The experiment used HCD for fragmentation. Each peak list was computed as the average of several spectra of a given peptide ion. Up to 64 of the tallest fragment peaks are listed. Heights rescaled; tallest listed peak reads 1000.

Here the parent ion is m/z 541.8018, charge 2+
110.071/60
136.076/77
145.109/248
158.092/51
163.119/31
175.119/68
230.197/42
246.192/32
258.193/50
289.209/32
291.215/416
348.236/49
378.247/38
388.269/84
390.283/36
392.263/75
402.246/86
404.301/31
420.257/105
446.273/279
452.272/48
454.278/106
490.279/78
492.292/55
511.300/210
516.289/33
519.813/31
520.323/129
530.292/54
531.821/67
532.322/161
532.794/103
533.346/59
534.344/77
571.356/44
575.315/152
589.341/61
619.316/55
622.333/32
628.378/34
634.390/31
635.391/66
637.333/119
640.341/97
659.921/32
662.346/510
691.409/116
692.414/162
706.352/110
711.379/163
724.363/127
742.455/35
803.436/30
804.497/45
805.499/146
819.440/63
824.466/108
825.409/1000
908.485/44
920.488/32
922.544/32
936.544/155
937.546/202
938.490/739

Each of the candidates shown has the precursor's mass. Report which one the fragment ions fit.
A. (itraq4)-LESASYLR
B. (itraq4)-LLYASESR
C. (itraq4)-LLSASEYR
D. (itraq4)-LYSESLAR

D = (itraq4)-LYSESLAR. Matched b and y ions: 4 for A, 6 for B, 4 for C and 9 for D.

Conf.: confident
What each peak is:
175.119 y1
446.273 y4
575.315 y5
662.346 y6
825.409 y7
258.193 b1
637.333 b4
724.363 b5
908.485 b7
158.092 y1-17
490.279 b3-18
619.316 b4-18
706.352 b5-18
819.440 b6-18
230.197 a1
532.794 parent-18(2+)
136.076 immonium Y
145.109 tag ion